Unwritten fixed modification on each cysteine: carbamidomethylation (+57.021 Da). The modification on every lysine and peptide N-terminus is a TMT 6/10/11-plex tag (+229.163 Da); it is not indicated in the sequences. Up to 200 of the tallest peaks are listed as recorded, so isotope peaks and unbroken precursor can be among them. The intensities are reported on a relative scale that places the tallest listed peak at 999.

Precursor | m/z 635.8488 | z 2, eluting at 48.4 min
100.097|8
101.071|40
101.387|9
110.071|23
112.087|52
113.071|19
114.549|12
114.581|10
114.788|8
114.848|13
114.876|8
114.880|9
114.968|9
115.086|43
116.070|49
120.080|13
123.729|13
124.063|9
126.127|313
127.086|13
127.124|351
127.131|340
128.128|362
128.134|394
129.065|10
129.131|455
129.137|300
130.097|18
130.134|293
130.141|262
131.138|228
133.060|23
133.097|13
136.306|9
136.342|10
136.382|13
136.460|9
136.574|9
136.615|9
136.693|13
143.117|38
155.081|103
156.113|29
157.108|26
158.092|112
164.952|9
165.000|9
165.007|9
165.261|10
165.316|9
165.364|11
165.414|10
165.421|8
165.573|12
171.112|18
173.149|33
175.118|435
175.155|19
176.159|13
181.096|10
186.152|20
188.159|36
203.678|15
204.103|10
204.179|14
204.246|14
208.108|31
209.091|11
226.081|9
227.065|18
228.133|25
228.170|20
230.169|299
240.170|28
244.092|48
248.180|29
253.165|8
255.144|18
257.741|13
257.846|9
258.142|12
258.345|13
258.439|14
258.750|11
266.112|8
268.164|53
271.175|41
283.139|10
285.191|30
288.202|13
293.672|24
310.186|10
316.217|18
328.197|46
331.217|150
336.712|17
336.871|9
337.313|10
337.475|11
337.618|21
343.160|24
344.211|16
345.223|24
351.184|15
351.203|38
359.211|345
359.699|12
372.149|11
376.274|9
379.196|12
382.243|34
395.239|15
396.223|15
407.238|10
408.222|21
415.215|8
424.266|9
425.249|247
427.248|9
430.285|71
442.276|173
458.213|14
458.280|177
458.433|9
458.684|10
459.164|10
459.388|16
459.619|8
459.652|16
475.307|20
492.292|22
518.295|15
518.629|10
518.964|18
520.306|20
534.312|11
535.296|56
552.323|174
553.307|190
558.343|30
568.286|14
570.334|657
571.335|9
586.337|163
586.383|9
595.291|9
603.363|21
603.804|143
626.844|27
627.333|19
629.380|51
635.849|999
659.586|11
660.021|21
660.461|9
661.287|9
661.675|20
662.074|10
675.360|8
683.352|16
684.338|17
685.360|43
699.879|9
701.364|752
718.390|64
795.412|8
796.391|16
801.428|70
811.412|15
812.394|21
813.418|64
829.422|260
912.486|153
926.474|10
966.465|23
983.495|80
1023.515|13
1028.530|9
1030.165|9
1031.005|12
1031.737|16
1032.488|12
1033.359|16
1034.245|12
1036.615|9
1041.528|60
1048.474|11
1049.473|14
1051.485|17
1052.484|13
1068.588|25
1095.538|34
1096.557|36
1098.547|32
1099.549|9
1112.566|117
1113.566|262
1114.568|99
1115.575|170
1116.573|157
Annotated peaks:
ion	m/z
y1	175.118
y2	288.202
y3	345.223
y4	442.276
y5	570.334
y6	685.360
y7	813.418
y8	912.486
b1	359.211
b2	458.280
b3	586.337
b4	701.364
b5	829.422
b6	926.474
b7	983.495
y1-H2O	157.108
y1-NH3	158.092
y2-NH3	271.175
y3-NH3	328.197
y4-H2O	424.266
y4-NH3	425.249
y5-NH3	553.307
y7-H2O	795.412
y7-NH3	796.391
b4-H2O	683.352
b4-NH3	684.338
b5-H2O	811.412
b5-NH3	812.394
b7-NH3	966.465
a1	331.217
a2	430.285
a3	558.343
a5	801.428
parent-H2O^2	626.844
parent-NH3^2	627.333
parent^2	635.849
PG-CO internal	127.086
GL-CO internal	143.117
PG internal	155.081
GL internal	171.112
VQ internal	228.133
QD internal	244.092
PGL internal	268.164
QPG internal	283.139
VQD internal	343.160
QDQ internal	372.149
QPGL internal	396.223
Q immonium	101.071
R-NH3 immonium	112.087
whole tag	230.169
reporter ion	126.127
reporter ion	127.124
reporter ion	127.131
reporter ion	128.128
reporter ion	128.134
reporter ion	129.131
reporter ion	129.137
reporter ion	130.134
reporter ion	130.141
reporter ion	131.138
y5 13C	571.335
Sequence: EVQDQPGLR
Reliability: 99%
Modifications: only the fixed ones
Theoretical neutral mass: 1269.6880 Da
Share of listed intensity explained: 74%
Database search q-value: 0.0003
Protein: GDH/6PGL endoplasmic bifunctional protein (H6pd, Q8CFX1)
Location: 427-435
Organism: Mus musculus
Observed mass: 1269.683 Da

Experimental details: The sample comes from Mus musculus. Conditions of this sample: material: primary lung fibroblasts; tmt channels: control, hypoosmotic, hyperosmotic, low temperature, high temperature (duplicates) mixed in one run. The proteins were cleaved with trypsin. The mass spectrometer used was Q Exactive, with HCD as the fragmentation method.